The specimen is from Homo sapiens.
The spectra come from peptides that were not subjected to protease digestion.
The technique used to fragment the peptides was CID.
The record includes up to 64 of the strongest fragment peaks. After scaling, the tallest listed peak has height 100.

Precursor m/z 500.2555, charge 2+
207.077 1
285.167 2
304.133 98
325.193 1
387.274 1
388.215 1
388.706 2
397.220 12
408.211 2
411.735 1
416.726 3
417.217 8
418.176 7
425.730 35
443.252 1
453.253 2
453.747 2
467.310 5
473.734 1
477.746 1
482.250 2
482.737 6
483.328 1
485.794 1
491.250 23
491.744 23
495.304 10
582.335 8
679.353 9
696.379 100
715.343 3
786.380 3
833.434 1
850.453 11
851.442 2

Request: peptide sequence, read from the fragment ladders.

Precursor m/z 500.2555, charge 2+, neutral mass 998.496 Da.

y series, read from the C-terminus, starting from water plus a proton (19.018):
y2 207.077: +188.059 = a gap that may be G + M (this step gives no order)
y3 304.133: +97.056 = P
y4 418.176: +114.043 = N
y? 715.343: +297.167 = an unresolved gap
y? 786.380: +71.037 = A
Gap from the last y ion to MH+: 213.12 = a gap that may be G + R, or N + V (this step gives no order)

For the b series, read from the N-terminus and start from a proton (1.007):
b? 285.167: +284.160 = a gap that may be Q + R (this step gives no order)
b? 495.304: +210.137 = a gap that may be L/I + P (this step gives no order)
b? 582.335: +87.031 = S
b? 696.379: +114.044 = N
b? 850.453: +154.074 = a gap that may be G + P (this step gives no order)
From the end of the b ladder to the whole peptide (MH+, less water): 131.04 = M

Given the precursor mass, the b ion at 850.453 and the y ion at 207.077 break bonds that are 57.02 apart: G

Putting the steps together: {213.12}A{210.137}SNPGM. This is not a full sequence.

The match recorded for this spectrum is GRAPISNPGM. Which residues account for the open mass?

The gap of 213.12 is GR, calculated 213.123.
The gap of 210.137 is PI, calculated 210.137.
Calculated mass 998.497 Da; observed 998.496 Da.

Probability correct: 0.99
What each peak is: y2 = 207.077 | b3 = 285.167 | y3 = 304.133 | b8-H2O^2 = 388.215 | b8-NH3^2 = 388.706 | b8^2 = 397.220 | b9-H2O^2 = 416.726 | b9-NH3^2 = 417.217 | y4 = 418.176 | b9^2 = 425.730 | a5 = 467.310 | precursor-H2O^2 = 491.250 | precursor-NH3^2 = 491.744 | b5 = 495.304 | b6 = 582.335 | b7-NH3 = 679.353 | b7 = 696.379 | y7 = 715.343 | y8 = 786.380 | b9-NH3 = 833.434 | b9 = 850.453